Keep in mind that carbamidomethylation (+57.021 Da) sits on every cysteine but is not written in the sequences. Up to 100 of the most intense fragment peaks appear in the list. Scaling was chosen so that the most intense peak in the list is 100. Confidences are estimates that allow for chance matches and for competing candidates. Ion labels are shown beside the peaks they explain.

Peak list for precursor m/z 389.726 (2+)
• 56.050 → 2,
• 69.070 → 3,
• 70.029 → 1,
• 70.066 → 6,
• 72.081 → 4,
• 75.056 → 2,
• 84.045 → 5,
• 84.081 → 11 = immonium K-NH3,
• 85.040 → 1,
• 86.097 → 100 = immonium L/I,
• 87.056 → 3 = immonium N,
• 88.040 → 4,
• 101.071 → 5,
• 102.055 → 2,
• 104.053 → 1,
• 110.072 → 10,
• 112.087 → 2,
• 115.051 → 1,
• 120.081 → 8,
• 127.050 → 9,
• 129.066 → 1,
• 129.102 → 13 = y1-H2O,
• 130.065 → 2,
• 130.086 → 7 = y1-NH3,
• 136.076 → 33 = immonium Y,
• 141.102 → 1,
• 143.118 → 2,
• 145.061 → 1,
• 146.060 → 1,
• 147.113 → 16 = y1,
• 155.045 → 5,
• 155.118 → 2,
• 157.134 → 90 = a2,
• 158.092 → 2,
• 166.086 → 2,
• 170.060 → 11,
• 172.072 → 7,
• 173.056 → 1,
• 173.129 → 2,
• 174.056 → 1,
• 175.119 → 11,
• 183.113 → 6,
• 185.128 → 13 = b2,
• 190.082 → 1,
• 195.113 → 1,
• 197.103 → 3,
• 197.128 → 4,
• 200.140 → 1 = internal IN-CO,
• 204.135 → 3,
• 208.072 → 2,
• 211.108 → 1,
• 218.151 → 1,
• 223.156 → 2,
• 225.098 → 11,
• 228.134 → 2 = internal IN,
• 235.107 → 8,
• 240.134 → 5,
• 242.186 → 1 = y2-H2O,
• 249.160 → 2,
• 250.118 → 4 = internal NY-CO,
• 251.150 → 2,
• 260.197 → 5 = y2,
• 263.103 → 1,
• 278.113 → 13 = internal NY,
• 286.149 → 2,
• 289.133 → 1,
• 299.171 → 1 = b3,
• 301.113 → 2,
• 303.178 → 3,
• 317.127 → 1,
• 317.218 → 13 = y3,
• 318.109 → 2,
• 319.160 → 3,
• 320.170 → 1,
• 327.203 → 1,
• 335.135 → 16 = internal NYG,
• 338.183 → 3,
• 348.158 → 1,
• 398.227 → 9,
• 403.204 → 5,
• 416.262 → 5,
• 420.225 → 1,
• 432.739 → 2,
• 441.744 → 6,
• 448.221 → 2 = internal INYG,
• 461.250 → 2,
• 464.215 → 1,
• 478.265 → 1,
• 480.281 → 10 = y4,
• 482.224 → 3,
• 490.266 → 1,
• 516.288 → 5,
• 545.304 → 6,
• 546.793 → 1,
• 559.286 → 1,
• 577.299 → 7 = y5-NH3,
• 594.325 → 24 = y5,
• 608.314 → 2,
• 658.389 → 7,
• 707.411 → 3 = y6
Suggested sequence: AINYGLK
Match probability: 0.99
Close rivals: none close
Mods: none
Calculated mass: 777.4385 Da
Share of listed intensity explained: 61%
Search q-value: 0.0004

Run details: Source species: Segatella baroniae B14. The sample: strain: B14; material: cells; medium: M2-B. Proteolytic enzyme: trypsin. How were the spectra acquired? On Q Exactive HF, using HCD.